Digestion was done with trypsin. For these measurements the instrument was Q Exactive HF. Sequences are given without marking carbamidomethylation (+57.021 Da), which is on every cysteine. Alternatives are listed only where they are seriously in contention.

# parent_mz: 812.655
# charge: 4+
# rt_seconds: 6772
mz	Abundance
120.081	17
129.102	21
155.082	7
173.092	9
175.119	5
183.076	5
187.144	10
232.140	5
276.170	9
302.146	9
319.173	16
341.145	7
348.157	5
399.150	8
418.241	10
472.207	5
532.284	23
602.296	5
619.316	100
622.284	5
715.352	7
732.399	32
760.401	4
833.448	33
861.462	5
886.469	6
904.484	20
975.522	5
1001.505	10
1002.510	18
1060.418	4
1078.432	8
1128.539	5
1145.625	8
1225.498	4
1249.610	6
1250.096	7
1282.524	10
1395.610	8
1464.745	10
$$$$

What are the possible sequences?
{"EADTMSDKEAFGIIFKPGFSTAATISNVSGR": "99%"}

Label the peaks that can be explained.
ion	m/z
F immonium	120.081
internal PG	155.082
a2	173.092
y1	175.119
b2-H2O	183.076
y2	232.140
internal FK	276.170
y3-NH3	302.146
y3	319.173
internal EAF	348.157
b4-H2O	399.150
y4	418.241
y5	532.284
y6	619.316
y7	732.399
y8	833.448
y9-H2O	886.469
y9	904.484
y10	975.522
b10-H2O	1060.418
b10	1078.432
b21-NH3 2+	1128.539
b11	1225.498
b24-H2O 2+	1249.610
b24-NH3 2+	1250.096
b12	1282.524
b13	1395.610
y15	1464.745

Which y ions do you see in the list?
y1, y2, y3, y4, y5, y6, y7, y8, y9, y10 and y15.

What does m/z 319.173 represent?
Peak at m/z 319.173, assigned y3: the last 3 residues (SGR), charge 1+.